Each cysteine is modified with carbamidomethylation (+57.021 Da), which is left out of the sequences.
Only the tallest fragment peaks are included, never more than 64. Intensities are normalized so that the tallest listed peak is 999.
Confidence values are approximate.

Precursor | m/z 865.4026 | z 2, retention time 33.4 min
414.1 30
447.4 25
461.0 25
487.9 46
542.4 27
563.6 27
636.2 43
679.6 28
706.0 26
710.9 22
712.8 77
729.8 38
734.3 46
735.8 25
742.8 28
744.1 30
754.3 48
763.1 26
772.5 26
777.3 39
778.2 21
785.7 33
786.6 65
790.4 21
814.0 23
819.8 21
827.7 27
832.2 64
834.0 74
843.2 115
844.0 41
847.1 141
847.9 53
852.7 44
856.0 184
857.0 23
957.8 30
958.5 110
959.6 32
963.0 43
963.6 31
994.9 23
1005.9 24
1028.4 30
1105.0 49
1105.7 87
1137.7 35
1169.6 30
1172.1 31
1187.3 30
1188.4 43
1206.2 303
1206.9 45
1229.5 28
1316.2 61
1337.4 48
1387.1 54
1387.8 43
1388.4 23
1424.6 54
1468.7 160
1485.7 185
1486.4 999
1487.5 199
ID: GTFSMTFDHYEAVPK - 99%
Modified residues: none | Error: +5.1 ppm | Bond coverage: 8 of 14 | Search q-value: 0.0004 | Protein: Elongation factor G (fusA, A0A2T5IP98) | Observed mass: 1728.791 Da | Stretches of unproven order: G1-S4, T6-F7, A12-V13, P14-K15
Explained peaks: 414.1 y4, 706.0 y6, 843.2 y7, 844.0 y7 isotope, 856.0 prec-H2O++, 958.5 y8, 959.6 y8 isotope, 1187.3 b10, 1188.4 y10-H2O, 1206.2 y10, 1316.2 b11, 1337.4 y11, 1486.4 b13, 1487.5 b13 isotope

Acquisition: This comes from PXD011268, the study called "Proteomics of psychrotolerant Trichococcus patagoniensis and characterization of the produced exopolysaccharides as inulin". Sample species: Trichococcus patagoniensis. Sample conditions: strain: DSM 18806T; material: cells; treatment: growth at 30 °C; extract: French press lysate, in-gel tryptic digest; fraction: gel slice c. The peptides come from proteins digested with trypsin. MS instrument: LTQ Orbitrap | fragmentation: CID. Fragment tolerance: 0.5 m/z.